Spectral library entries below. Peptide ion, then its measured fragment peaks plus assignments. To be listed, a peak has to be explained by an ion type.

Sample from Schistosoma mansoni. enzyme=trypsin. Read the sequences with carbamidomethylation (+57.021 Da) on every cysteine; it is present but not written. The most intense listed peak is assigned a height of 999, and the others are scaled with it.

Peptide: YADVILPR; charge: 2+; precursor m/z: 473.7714
picco 70.0659 int. 169 immonium P;
picco 72.0816 int. 176 immonium V;
picco 86.0970 int. 332 immonium L/I;
picco 112.0874 int. 17 immonium R-17;
picco 136.0755 int. 999 immonium Y;
picco 175.1191 int. 101 y1;
picco 187.1080 int. 53 int(DV-28);
picco 207.1129 int. 438 a2;
picco 215.1037 int. 22 int(DV);
picco 235.1081 int. 159 b2;
picco 255.1449 int. 148 y2-17;
picco 272.1714 int. 133 y2;
picco 286.1399 int. 11 int(ADV);
picco 328.1876 int. 56 int(DVI);
picco 350.1345 int. 190 b3;
picco 368.2289 int. 25 y3-17;
picco 385.2556 int. 110 y3;
picco 399.2228 int. 19 int(ADVI);
picco 498.3402 int. 455 y4;
picco 597.4079 int. 333 y5;
picco 712.4359 int. 619 y6;
picco 783.4707 int. 259 y7
Match probability: 99%

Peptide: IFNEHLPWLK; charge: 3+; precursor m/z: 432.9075
picco 110.0717 int. 379 immonium H;
picco 120.0809 int. 999 immonium F;
picco 129.1021 int. 460 y1-18;
picco 130.0865 int. 198 y1-17;
picco 147.1130 int. 200 y1;
picco 159.0918 int. 202 immonium W;
picco 233.1651 int. 81 a2;
picco 249.0979 int. 22 int(EH-18);
picco 251.1505 int. 39 int(HL);
picco 256.1452 int. 32 int(PW-28);
picco 260.1967 int. 57 y2;
picco 262.1187 int. 42 int(FN);
picco 267.1078 int. 38 int(EH);
picco 284.1400 int. 146 int(PW);
picco 381.1520 int. 25 int(NEH);
picco 397.2239 int. 107 int(LPW);
picco 446.2756 int. 37 y3;
picco 494.2358 int. 26 int(NEHL);
picco 528.2226 int. 76 int(FNEH);
picco 543.3274 int. 397 y4;
picco 613.3089 int. 95 a5;
picco 641.3033 int. 208 b5;
picco 656.4142 int. 68 y5;
picco 793.4738 int. 57 y6
Match probability: 99%

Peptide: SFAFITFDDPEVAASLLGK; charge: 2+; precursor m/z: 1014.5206
picco 147.1122 int. 28 y1;
picco 191.1181 int. 74 int(FA-28);
picco 199.1072 int. 32 int(PE-28);
picco 201.1230 int. 30 int(SL);
picco 204.1345 int. 98 y2;
picco 207.1129 int. 323 a2;
picco 215.1393 int. 42 int(IT);
picco 219.1135 int. 118 int(FA);
picco 227.1030 int. 88 int(PE);
picco 233.1655 int. 106 int(FI-28);
picco 235.1077 int. 707 b2;
picco 261.1601 int. 40 int(FI);
picco 288.1347 int. 89 b3-18;
picco 306.1447 int. 999 b3;
picco 317.2180 int. 60 y3;
picco 326.1702 int. 124 int(PEV);
picco 342.1327 int. 29 int(DPE);
picco 366.1826 int. 42 int(FAF);
picco 397.2091 int. 34 int(PEVA);
picco 425.2194 int. 223 a4;
picco 430.3032 int. 98 y4;
picco 435.2042 int. 80 b4-18;
picco 453.2135 int. 205 b4;
picco 468.2459 int. 109 int(PEVAA);
picco 517.3352 int. 207 y5;
picco 566.2993 int. 48 b5;
picco 588.3723 int. 130 y6;
picco 659.4062 int. 214 y7;
picco 758.4803 int. 81 y8;
picco 984.5720 int. 877 y10;
picco 1099.5974 int. 94 y11;
picco 1214.6223 int. 226 y12;
picco 1361.6902 int. 208 y13;
picco 1462.7454 int. 555 y14
Match probability: 99%